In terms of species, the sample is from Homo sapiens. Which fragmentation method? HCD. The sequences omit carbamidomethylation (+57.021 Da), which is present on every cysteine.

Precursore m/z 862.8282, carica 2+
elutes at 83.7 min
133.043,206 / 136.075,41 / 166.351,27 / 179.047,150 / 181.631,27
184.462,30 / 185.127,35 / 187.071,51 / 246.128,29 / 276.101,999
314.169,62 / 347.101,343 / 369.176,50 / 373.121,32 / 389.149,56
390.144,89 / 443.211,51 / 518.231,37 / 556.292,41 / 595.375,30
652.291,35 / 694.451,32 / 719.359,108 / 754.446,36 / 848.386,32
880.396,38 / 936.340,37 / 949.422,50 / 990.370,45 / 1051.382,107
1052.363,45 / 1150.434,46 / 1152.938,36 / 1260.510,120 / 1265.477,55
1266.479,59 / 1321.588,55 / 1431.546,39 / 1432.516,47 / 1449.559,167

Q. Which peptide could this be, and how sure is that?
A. GECIDVDECEKNPC
Est. probability: 99%

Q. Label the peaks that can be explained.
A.
- y1 +C, 179.047
- y2 +P, 276.101
- y3 +N, 390.144
- y4 +K, 518.231
- y7 +ECE, 936.340
- y8 +D, 1051.382
- y9 +V, 1150.434
- y10 +D, 1265.477
- b2 +GE, 187.071
- b3 +C, 347.101
- b12, 1449.559
- y3-NH3, 373.121
- b12-H2O, 1431.546
- b12-NH3, 1432.516
- CID internal, 389.149
- IDVD internal, 443.211
- imm C(cam), 133.043
- y10 iso1, 1266.479

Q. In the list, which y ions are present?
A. y1, y2, y3, y4, y7, y8, y9 and y10.

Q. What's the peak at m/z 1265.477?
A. Identity of m/z 1265.477: y10 - the last 10 residues (DVDECEKNPC), charge 1+.